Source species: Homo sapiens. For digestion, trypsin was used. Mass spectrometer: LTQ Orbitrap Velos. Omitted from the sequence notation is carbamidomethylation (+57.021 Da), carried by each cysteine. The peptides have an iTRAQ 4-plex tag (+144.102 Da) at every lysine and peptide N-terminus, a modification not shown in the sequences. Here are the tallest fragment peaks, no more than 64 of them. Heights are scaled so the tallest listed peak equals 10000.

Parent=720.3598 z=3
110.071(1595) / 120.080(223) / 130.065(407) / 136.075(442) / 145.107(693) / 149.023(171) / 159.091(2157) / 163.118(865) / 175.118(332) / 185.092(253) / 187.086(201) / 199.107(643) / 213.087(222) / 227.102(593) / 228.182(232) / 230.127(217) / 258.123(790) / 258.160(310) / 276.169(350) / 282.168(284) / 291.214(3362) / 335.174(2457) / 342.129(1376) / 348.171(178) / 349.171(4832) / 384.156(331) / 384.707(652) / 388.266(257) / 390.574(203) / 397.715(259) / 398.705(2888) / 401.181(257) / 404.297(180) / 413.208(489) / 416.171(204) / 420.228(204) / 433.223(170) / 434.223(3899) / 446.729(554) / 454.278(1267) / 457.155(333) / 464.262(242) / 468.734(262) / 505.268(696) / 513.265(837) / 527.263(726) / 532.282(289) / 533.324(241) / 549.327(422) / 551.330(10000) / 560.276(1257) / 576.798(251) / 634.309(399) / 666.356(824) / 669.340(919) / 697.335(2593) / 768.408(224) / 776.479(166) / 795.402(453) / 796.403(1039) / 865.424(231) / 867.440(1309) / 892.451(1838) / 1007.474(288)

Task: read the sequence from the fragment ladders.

Converting the precursor at m/z 720.3598 (3+) to neutral mass gives 2158.058 Da.

y series (read from the C-terminus; start 19.018, water plus a proton):
y1 291.214: +272.196 = K(+144.10)
y2 454.278: +163.064 = Y
y3 551.330: +97.052 = P
y4 666.356: +115.026 = D
y5 795.402: +129.046 = E
y6 892.451: +97.049 = P
y7 1007.474: +115.023 = D
Beyond the last y ion, up to the whole peptide (MH+): 1151.59 = an open gap

b fragments, read from the N-terminus, starting with one proton (1.007):
b1 282.168: +281.161 = H with the terminal +144.10
b2 413.208: +131.040 = M
b3 560.276: +147.068 = F
b4 697.335: +137.059 = H
b5 796.403: +99.068 = V
b6 867.440: +71.037 = A

The complement of y 1007.474 lies 285.16 from b 867.440: a gap consistent with E + R, or V + W

The steps fix HMFHVA[285.16]DPEDPYK, where a mass stands for residues that they leave open.

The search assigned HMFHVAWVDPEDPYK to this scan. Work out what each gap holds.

- WV: calculated 285.148, observed 285.16
Peptide mass: 2158.055 Da (calculated).

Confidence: secure, 99%
Fragment assignments:
110.071: H immonium
120.080: F immonium
136.075: Y immonium
145.107: intact tag
159.091: W immonium
185.092: int DP-CO
199.107: int PE-CO
213.087: int DP
227.102: int PE
230.127: int AW-CO
258.123: int AW
276.169: y3^2
282.168: b1
291.214: y1
342.129: int DPE
349.171: b4^2
398.705: b5^2
401.181: int WVD
413.208: b2
416.171: int MFH
434.223: b6^2
446.729: y6^2
454.278: y2
457.155: int DPED
527.263: b7^2
532.282: a3
533.324: y3-H2O
551.330: y3
560.276: b3
576.798: b8^2
634.309: b9^2
666.356: y4
669.340: a4
697.335: b4
768.408: a5
795.402: y5
796.403: b5
865.424: y13-NH3^2
867.440: b6
892.451: y6
1007.474: y7